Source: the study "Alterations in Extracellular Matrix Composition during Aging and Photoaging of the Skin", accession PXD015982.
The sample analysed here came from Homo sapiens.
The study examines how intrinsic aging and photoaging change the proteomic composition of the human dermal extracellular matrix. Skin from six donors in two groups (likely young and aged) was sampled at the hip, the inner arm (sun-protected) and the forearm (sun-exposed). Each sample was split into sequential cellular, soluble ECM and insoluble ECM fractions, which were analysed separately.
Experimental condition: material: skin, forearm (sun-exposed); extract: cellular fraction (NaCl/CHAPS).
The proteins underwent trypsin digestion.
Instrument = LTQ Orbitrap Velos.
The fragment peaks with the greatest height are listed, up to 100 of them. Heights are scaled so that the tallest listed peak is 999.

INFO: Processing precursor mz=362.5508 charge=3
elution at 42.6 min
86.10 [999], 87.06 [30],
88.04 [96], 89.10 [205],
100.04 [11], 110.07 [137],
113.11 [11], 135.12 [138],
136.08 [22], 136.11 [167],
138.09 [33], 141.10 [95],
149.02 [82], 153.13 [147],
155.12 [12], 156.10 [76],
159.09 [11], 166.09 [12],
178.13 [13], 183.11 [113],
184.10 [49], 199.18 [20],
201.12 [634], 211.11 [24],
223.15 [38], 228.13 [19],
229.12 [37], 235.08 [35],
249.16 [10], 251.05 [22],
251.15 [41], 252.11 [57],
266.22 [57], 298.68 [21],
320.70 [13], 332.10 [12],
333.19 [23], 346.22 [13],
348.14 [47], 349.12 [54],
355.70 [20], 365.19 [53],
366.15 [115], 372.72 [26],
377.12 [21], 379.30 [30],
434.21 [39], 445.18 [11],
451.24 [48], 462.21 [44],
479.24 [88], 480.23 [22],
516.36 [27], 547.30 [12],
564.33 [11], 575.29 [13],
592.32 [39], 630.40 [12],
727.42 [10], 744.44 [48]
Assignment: DLLNNHILK(+6) (almost certain)
Mods: a heavy SILAC label on K9
Molecular formula: C42[13C]6H82N14O14
Calculated mass: 1084.6336 Da
Precursor mass error: -2.8 ppm
Taxon: Homo sapiens
Residues the ladder does not order: D1-L2
Ions assigned: 86.10 = immonium L/I, 201.12 = a2, 136.11 = y1-NH3, 153.13 = y1, 135.12 = y1-H2O, 110.07 = immonium H, 366.15 = int. NNH, 88.04 = a1, 479.24 = int. LNNH, 266.22 = y2, 252.11 = int. NH, 365.19 = int. NHI, 744.44 = y6, 251.15 = int. HI, 223.15 = int. HI-CO, 229.12 = b2, 87.06 = immonium N, 379.30 = y3, 516.36 = y4, 372.72 = y6^2+, 211.11 = b2-H2O, 228.13 = int. LN, 630.40 = y5, 727.42 = y6-NH3